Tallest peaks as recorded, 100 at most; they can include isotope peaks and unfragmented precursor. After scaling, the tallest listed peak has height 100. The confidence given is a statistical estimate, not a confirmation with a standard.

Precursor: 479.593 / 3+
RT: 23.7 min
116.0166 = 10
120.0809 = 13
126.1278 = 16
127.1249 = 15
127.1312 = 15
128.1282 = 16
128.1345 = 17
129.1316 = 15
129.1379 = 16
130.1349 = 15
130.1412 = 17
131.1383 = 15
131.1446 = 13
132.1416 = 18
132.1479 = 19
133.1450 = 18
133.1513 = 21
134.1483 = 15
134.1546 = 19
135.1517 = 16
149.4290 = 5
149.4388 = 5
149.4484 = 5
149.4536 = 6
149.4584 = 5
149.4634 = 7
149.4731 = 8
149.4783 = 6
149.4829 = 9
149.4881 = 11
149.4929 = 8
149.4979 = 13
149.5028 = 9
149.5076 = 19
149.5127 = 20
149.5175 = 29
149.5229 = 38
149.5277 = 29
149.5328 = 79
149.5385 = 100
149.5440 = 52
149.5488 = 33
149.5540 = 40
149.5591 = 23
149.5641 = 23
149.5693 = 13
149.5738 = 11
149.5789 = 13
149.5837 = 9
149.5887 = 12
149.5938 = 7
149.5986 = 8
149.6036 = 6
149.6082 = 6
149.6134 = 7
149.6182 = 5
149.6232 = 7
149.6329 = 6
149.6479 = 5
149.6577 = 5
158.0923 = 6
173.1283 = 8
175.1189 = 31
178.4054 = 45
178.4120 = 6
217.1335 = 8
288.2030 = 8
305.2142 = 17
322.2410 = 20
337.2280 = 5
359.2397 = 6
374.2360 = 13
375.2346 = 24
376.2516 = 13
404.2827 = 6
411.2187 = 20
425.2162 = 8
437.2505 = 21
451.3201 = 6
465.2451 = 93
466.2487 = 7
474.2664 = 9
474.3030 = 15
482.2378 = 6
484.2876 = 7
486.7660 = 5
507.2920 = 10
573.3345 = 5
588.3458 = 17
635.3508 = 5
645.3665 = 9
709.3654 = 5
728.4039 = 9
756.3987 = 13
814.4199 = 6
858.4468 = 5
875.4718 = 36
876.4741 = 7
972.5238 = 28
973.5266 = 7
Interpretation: (tmtpro)-C(cam)PFT(-h2o)GNVSIR, probability 90%
PTMs: a TMTpro tag on the N-terminus, carbamidomethylation on C1 and dehydration on T4; Chemical formula: C57[13C]7H102N16[15N]2O17S; Backbone bonds with an ion: 9 of 9; Source protein: Small ribosomal subunit protein uS17 (RPS11, P62280); Protein positions: 60-69; Organism: Homo sapiens; Measured neutral mass: 1435.757 Da
Marked peaks:
m/z 175.1189: y1
m/z 288.2030: y2
m/z 375.2346: y3
m/z 474.3030: y4
m/z 588.3458: y5
m/z 645.3665: y6
m/z 728.4039: y7
m/z 875.4718: y8
m/z 972.5238: y9
m/z 486.7660: y9++
m/z 465.2451: b1
m/z 709.3654: b3
m/z 158.0923: y1-NH3
m/z 858.4468: y8-NH3
m/z 437.2505: a1
m/z 120.0809: imm. F
m/z 305.2142: cleaved tag
m/z 126.1278: reporter
m/z 127.1249: reporter
m/z 127.1312: reporter
m/z 128.1282: reporter
m/z 128.1345: reporter
m/z 129.1316: reporter
m/z 129.1379: reporter
m/z 130.1349: reporter
m/z 130.1412: reporter
m/z 131.1383: reporter
m/z 131.1446: reporter
m/z 132.1416: reporter
m/z 132.1479: reporter
m/z 133.1450: reporter
m/z 133.1513: reporter
m/z 134.1483: reporter
m/z 134.1546: reporter
m/z 135.1517: reporter
m/z 466.2487: b1 M+1
m/z 876.4741: y8 M+1
m/z 973.5266: y9 M+1

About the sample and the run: The sample material stems from Homo sapiens. Digestion was done with trypsin. Recorded with HCD fragmentation (instrument: Orbitrap Fusion Lumos).